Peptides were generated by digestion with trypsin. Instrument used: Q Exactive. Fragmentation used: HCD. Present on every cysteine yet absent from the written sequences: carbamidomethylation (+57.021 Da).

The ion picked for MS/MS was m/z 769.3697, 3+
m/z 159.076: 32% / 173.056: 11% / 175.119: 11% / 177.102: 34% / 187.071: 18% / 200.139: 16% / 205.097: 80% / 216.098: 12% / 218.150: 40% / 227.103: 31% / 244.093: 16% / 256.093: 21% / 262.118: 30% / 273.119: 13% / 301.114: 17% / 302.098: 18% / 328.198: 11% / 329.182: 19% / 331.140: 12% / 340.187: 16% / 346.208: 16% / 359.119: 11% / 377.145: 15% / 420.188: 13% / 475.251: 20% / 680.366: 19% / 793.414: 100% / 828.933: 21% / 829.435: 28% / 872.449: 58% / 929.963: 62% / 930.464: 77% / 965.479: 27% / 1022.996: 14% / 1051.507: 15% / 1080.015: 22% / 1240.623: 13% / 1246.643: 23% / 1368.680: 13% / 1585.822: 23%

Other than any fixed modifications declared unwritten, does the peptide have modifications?
Yes, deamidation on N4.

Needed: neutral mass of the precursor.
Computed: 2305.087 Da. Method: (m/z − 1.00728) × 3.

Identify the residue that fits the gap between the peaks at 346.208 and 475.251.
The gap amounts to 129.043; the matching residue is glutamate (E) at residue mass 129.043.

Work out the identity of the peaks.
y2 (218.150); y3 (346.208); y4 (475.251); y10 (1246.643); y11^2 (680.366); y13 (1585.822); y13^2 (793.414); y14^2 (828.933); y15^2 (872.449); y16^2 (929.963); y17^2 (965.479); y18^2 (1022.996); y19^2 (1051.507); y20^2 (1080.015); b2 (205.097); b3 (262.118); b4 (377.145); y2-18 (200.139); y3-18 (328.198); y3-17 (329.182); a2 (177.102); int(SA) (159.076); int(GN(deam)) (173.056); int(N(deam)A) (187.071); int(PE) (227.103); int(GN(deam)A) (244.093); int(GGN(deam)A) (301.114); int(N(deam)AD) (302.098); int(PEL) (340.187); int(GN(deam)AD) (359.119); y14^2+i (829.435); y16^2+i (930.464)

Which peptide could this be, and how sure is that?
FGGN(deam)ADSAPELPRELFEEQAK - 99%